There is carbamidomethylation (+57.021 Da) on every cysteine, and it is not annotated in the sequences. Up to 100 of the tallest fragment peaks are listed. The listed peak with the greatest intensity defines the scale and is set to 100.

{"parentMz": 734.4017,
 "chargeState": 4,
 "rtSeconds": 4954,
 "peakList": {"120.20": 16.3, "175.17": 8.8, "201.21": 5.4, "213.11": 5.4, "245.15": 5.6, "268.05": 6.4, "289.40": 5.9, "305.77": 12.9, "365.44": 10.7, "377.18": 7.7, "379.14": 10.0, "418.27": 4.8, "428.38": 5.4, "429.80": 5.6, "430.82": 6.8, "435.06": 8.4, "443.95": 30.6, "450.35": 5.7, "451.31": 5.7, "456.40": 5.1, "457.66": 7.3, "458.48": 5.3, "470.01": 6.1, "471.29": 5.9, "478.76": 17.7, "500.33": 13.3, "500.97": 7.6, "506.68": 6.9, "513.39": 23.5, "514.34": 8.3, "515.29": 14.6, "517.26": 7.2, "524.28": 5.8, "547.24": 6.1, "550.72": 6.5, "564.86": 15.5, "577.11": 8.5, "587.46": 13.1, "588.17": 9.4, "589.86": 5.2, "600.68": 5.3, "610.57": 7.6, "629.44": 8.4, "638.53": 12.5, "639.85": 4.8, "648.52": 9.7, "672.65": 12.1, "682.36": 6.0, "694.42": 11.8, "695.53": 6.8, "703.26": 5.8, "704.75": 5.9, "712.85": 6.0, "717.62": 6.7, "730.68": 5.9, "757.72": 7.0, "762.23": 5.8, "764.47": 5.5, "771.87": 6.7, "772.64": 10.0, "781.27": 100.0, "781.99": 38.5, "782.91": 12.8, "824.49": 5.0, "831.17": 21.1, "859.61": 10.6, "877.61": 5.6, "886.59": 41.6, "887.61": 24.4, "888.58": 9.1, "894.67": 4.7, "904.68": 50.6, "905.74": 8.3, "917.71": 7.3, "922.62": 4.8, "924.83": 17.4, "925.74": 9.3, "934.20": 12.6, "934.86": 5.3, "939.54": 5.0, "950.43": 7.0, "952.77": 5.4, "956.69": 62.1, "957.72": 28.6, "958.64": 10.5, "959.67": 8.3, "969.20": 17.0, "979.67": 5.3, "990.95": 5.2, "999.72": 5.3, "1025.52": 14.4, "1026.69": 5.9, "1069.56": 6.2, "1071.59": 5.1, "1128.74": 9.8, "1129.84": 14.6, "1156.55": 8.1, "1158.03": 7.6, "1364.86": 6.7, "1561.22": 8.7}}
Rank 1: RVTVGPFEIEFVPVAHSIPESNAVAIR
Conf.: 0.99
Alternative assignments: none found
Mods: none
Molecular formula: C134H212N36O38
Monoisotopic mass: 2933.5763 Da
Precursor mass error: +0.5 ppm
Bond coverage: 15 of 26
Precursor neutral mass: 2933.578 Da
Order not fixed by the main ion series: R1-V4, P13-V14, A15-H16, E20-I26
Peak identities: 120.20 [Imm-F]; 175.17 [y1]; 305.77 [b6 2+]; 443.95 [b8 2+]; 456.40 [b4]; 478.76 [y9 2+]; 500.33 [b9 2+]; 513.39 [b5]; 514.34 [b5 M+1]; 564.86 [b10 2+]; 610.57 [b6]; 638.53 [b11 2+]; 757.72 [b7]; 781.27 [y15 2+]; 859.61 [y8]; 886.59 [b8]; 887.61 [b8 M+1]; 924.83 [b17-H2O 2+]; 939.54 [y9-NH3]; 956.69 [y9]; 957.72 [y9 M+1]; 999.72 [b9]; 1025.52 [y19 2+]; 1069.56 [y10]; 1128.74 [b10]; 1156.55 [y11]; 1364.86 [y13]

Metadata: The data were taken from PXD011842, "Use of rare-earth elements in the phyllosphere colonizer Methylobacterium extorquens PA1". The analysed material came from Methylorubrum extorquens PA1. The sample: strain: PA1; material: bacterial cells. Protease: trypsin. Instrument: Orbitrap Fusion (fragmentation by HCD). Fragment tolerance: 0.5 m/z.